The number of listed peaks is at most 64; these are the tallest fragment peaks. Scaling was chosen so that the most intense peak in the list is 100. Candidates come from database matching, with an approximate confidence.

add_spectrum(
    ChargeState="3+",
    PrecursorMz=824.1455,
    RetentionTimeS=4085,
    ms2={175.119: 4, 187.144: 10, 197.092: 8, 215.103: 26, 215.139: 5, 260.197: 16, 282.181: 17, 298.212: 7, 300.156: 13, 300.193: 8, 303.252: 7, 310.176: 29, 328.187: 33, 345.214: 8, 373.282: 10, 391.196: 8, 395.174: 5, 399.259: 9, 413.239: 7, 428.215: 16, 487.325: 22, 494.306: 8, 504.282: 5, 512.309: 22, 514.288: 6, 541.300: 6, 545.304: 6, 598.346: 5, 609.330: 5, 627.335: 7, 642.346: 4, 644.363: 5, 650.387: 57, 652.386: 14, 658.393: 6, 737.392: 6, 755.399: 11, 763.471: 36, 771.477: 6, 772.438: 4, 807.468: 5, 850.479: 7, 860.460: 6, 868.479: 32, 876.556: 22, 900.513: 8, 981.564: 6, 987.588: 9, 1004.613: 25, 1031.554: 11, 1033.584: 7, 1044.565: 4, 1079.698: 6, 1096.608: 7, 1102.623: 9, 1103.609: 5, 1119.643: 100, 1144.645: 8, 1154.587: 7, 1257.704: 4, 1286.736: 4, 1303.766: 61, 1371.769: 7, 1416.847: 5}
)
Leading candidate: IGLFGGAGVGK[+56.0262]TVLIMELINNVAK
Conf.: 40%
Observed mass: 2469.415 Da
Ions assigned: 300.193: y3-NH3, 545.304: b6, 598.346: b7-H2O, 658.393: y6, 771.477: y7, 772.438: b9, 850.479: b17^2, 900.513: y8, 1031.554: y9, 1096.608: b12-H2O, 1144.645: y10, 1257.704: y11

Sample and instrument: Organism(s): Homo sapiens. Cleavage enzyme: trypsin. Fragment spectra were generated by HCD and measured on Q Exactive HF.